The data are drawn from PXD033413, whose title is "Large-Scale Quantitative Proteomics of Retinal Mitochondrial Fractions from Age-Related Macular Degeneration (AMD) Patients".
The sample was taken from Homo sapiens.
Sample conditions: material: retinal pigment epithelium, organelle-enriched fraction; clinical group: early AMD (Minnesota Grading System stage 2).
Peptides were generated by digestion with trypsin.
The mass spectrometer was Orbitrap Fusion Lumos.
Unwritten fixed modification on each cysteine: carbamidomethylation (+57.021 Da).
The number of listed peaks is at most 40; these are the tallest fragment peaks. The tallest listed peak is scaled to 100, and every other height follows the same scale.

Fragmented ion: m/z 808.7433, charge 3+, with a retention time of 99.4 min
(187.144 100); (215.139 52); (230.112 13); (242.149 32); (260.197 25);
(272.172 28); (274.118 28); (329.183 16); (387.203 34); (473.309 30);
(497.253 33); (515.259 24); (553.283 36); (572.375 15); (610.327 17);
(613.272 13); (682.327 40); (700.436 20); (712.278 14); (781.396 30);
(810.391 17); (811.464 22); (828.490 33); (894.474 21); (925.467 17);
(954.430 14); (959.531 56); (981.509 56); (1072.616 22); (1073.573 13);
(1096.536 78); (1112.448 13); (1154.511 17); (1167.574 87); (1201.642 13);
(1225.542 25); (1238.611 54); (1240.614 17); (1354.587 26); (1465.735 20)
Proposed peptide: TLMTQIDGVNLAAN[+0.9840]SLVESGHPR, 99%
Modifications: deamidation on N14 | Mass error: -1.4 ppm | Share of listed intensity explained: 56% | Cleavages seen: 12 of 22 | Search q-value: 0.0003 | Order taken from the database: T1-L2, M3-Q5, I6-V9, N10-L11, S19-H21, P22-R23
Peak annotations:
- a2, 187.144
- b2, 215.139
- int. TQ, 230.112
- int. QI, 242.149
- y2, 272.172
- y5, 553.283
- y6, 682.327
- y7, 781.396
- y8, 894.474
- y18^2, 925.467
- y9, 981.509
- y10, 1096.536
- y11, 1167.574
- y12, 1238.611
- b12-17, 1240.614
- y14, 1465.735